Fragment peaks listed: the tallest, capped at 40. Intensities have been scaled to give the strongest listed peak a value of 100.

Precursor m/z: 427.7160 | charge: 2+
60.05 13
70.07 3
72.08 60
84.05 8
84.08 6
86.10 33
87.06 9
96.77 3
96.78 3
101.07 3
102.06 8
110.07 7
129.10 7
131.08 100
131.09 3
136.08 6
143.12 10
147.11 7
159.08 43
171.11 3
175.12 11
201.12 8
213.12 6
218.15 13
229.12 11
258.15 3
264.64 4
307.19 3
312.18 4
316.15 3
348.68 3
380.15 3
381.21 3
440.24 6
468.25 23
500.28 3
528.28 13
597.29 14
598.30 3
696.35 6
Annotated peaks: 60.05 a1, 72.08 V immonium, 84.05 E-H2O immonium, 84.08 K-NH3 immonium, 102.06 E immonium, 129.10 y1-H2O, 131.08 a2, 136.08 Y immonium, 143.12 internal AV-CO, 147.11 y1, 159.08 b2, 171.11 internal AV, 201.12 y2-NH3, 218.15 y2, 229.12 internal VE, 258.15 b3, 316.15 internal VES, 348.68 y6(2+), 380.15 internal ESY, 381.21 y3, 468.25 y4, 597.29 y5, 696.35 y6
First choice: SAVESYAK
Estimated confidence: secure, 99%
Calculated mass: 853.4181 Da
Intensity explained: 76%
Protein match: Protein TraG (traG, P33790)
Position in protein: 592-599
Protein's organism: Escherichia coli
Stretches of unproven order: S1-A2

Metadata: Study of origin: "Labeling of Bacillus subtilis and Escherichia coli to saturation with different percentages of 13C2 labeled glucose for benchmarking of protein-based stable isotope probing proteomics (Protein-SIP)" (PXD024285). Species in the dataset: Escherichia coli and Bacillus subtilis subsp. subtilis 6051-HGW. Experimental condition: strain: K12; material: cells; medium: M9 minimal medium with glucose; treatment: glucose-2-13C labeling; dose: 0% 13C2 glucose (natural abundance). Digest: trypsin. The fragmentation method was HCD, and the measurements were made on Q Exactive Plus.